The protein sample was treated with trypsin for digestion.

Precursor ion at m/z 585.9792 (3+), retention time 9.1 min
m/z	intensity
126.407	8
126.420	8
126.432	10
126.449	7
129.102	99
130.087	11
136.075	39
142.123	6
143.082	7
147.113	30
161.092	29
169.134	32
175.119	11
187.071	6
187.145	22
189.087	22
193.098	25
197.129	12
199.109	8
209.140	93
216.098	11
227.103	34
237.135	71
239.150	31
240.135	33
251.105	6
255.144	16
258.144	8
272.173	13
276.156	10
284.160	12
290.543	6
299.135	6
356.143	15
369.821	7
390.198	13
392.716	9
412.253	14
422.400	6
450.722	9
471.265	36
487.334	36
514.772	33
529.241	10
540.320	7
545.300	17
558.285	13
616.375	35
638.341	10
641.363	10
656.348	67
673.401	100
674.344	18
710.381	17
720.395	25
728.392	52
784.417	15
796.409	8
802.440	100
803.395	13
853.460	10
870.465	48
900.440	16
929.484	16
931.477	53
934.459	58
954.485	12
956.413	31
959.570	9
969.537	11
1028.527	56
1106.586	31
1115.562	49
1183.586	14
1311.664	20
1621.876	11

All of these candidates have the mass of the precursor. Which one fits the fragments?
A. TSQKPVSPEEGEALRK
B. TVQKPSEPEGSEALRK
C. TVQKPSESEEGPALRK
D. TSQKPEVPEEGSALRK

Result: A, TSQKPVSPEEGEALRK. For the b and y ions, the match counts are 18 for A, 6 for B, 5 for C and 7 for D.

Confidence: near certain
Identified fragments: 129.10 y1-18; 130.09 y1-17; 147.11 y1; 161.09 a2; 169.13 PV-28 internal; 187.07 EG internal; 189.09 b2; 197.13 PV internal; 199.11 PE-28 internal; 216.10 SQ internal; 227.10 PE internal; 284.16 PVS internal; 299.14 b3-18; 356.14 PEE internal; 392.72 y7-18^2; 412.25 KPVS internal; 487.33 y4; 514.77 y9^2; 558.29 y10^2; 616.38 y5; 641.36 b6; 656.35 y12^2; 673.40 y6; 710.38 b7-18; 720.40 y13^2; 728.39 b7; 784.42 y14^2; 796.41 b15-18^2; 802.44 y7; 931.48 y8; 954.49 b9; 1028.53 y9; 1115.56 y10; 1311.66 y12